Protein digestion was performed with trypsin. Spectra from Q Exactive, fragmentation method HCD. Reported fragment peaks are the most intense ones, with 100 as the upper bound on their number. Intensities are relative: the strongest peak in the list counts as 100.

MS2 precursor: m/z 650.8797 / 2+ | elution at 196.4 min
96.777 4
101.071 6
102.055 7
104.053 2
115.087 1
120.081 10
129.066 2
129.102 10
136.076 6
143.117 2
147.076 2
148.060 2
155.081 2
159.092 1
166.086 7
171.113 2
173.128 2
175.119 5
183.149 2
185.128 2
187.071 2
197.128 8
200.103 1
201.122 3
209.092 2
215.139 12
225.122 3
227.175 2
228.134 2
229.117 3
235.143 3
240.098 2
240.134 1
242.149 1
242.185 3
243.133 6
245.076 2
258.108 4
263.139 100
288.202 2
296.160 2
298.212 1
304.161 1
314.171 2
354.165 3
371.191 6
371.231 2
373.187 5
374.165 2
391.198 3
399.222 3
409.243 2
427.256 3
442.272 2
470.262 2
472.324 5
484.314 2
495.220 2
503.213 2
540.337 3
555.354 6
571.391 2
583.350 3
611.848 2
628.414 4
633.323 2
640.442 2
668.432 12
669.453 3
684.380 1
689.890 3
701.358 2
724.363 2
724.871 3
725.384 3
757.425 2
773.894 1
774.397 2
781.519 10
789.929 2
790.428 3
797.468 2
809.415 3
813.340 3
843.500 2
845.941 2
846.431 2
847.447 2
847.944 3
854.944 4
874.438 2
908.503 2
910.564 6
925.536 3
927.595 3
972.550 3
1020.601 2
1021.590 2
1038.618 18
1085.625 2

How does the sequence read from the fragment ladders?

Precursor at m/z 650.8797 and 2+, hence neutral mass 1299.745 Da.

The y-ion series, read from the C-terminus, with a start of 19.018 (water plus a proton):
y1 166.086: +147.068 = F
y2 263.139: +97.053 = P
y3 391.198: +128.059 = Q
y5 633.323: +242.125 = a gap consistent with E + L/I, or K + N
Gap between the last y ion and the whole peptide (MH+): 667.43 = a gap of unknown composition

Beginning at a proton (1.007), read the b ions from the N-terminus:
b2 242.185: +241.178 = a gap consistent with K + L/I
b3 371.231: +129.046 = E
b4 484.314: +113.083 = L/I
b5 555.354: +71.040 = A
b6 668.432: +113.078 = L/I
b7 781.519: +113.087 = L/I
b8 910.564: +129.045 = E
b9 1038.618: +128.054 = Q
From the last b ion up to MH+ less water: 244.12 = a gap consistent with F + P, or L/I + M

Reading, N- to C-terminus: {241.178}ELALLEQPF (unresolved stretches are given as masses). Read L as L or I.

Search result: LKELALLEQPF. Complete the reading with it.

LK weighs 241.179, for the gap of 241.178.
Whole peptide: calculated 1299.744 Da, measured 1299.745.

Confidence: 0.99
Identified fragments:
mz,ion
101.071,imm. Q
102.055,imm. E
120.081,imm. F
166.086,y1
185.128,int LA
215.139,int EL-28
225.122,int EL-18
227.175,int LL
240.098,int EQ-18
242.185,b2
243.133,int EL
258.108,int EQ
263.139,y2
296.160,int ELA-18
298.212,int LAL
314.171,int ELA
371.191,int LEQ
371.231,b3
373.187,y3-18
374.165,y3-17
391.198,y3
427.256,int ELAL
484.314,b4
503.213,y4-17
555.354,b5
633.323,y5
640.442,a6
668.432,b6
781.519,b7
910.564,b8
1020.601,b9-18
1021.590,b9-17
1038.618,b9